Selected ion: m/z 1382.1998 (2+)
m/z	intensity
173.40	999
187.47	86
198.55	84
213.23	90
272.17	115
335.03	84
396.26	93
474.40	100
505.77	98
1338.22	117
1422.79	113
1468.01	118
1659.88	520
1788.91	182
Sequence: SSVTAGVMELEPLTEGEYWLSLVPR (prob. 0.60); or other (prob. 0.40)
Neutral mass: 2762.385 Da
Annotation: y2 = 272.17 | y14 = 1659.88 | y15 = 1788.91

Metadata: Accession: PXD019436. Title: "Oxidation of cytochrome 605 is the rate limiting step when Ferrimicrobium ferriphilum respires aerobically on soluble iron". Sample from Ferrimicrobium acidiphilum DSM 19497. Conditions of this sample: run type: fraction series; strain: DSM 19497; material: cells; fraction: basic reverse phase fraction 02. Digestion protease: trypsin. Acquisition: HCD on Orbitrap Fusion.